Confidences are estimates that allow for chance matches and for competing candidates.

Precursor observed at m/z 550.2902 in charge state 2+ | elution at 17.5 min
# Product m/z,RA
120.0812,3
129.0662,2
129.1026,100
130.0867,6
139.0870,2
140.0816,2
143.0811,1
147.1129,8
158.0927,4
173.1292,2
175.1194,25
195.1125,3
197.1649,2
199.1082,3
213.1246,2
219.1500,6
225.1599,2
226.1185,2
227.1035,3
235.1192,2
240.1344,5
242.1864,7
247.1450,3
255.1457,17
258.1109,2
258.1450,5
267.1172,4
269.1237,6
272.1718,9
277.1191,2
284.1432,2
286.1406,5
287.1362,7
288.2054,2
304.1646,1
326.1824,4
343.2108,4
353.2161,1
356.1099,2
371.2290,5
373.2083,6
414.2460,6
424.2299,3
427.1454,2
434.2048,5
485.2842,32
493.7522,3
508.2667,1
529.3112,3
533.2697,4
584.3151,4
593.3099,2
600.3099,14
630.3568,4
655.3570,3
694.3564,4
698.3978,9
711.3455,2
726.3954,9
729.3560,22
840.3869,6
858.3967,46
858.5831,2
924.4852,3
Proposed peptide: LKEEDAAAPR - 0.99
Error: -1.0 ppm
Intensity explained: 48%
Bonds covered: 9 of 9
Protein: Relaxase/mobilisation nuclease (PMIP38, B1VJ78)
Residues: 230-239
Species: Proteus mirabilis
Residues whose order the peaks leave open: none
Peak annotations:
ion	m/z
y1	175.1194
y2	272.1718
y3	343.2108
y4	414.2460
y5	485.2842
y6	600.3099
y7	729.3560
y8	858.3967
y9^2	493.7522
b2	242.1864
b3	371.2290
y1-NH3	158.0927
y2-NH3	255.1457
y3-NH3	326.1824
y7-H2O	711.3455
y8-H2O	840.3869
b2-NH3	225.1599
b3-H2O	353.2161
int(AA)	143.0811
int(AAP)	240.1344
int(DAA)	258.1109
int(KE)	258.1450
Another precursor seems to contribute: RLGQEAAPEK (2+, m/z 549.80): y1 147.1129, y3 373.2083, b5 584.3151, b6 655.3570, b7 726.3954

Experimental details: Species in the dataset: Candida albicans and Proteus mirabilis HI4320. The sample: strain: HI4320; medium: KBM cell culture medium; treatment: none (unconditioned medium); time: 5 h. enzyme=trypsin. Measurements were performed with Q Exactive HF as the instrument.